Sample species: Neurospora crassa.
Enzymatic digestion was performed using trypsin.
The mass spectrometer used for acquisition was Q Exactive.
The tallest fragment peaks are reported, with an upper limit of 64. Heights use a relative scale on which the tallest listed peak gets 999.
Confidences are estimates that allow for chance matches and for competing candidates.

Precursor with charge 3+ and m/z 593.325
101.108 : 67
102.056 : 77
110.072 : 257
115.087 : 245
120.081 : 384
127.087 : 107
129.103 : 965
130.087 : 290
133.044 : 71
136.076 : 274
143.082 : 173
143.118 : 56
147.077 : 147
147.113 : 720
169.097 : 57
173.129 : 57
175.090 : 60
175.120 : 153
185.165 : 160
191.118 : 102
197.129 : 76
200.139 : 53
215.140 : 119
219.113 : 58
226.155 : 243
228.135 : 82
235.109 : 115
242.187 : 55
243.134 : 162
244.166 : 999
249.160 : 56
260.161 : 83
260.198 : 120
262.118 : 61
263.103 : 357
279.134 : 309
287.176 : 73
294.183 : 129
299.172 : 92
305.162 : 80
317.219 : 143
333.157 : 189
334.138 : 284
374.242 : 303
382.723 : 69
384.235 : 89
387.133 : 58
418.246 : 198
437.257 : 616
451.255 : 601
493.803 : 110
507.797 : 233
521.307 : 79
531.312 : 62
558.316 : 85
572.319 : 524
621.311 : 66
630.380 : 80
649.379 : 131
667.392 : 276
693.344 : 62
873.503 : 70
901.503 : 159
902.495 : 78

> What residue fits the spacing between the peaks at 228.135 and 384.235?
The gap equals 156.100 and corresponds to arginine (R), which has a residue mass of 156.101.

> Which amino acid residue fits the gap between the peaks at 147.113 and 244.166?
Taking the difference yields 97.053, in agreement with proline (P), residue mass 97.053.

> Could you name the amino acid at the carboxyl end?
Residue: lysine (K).

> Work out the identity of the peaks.
147.113: y1, 244.166: y2, 228.135: b2, 384.235: b3, 667.392: b6, 382.723: b7++, 901.503: b8, 451.255: b8++, 507.797: b9++, 572.319: b10++, 129.103: y1-H2O, 130.087: y1-NH3, 226.155: y2-H2O, 649.379: b6-H2O, 200.139: a2, 873.503: a8, 101.108: immonium K, 102.056: immonium E, 110.072: immonium H, 136.076: immonium Y

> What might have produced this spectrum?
{"LNRPVSPHLEIYDPK": 0.99}

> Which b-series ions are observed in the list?
b2, b3, b6, b7, b8, b9 and b10.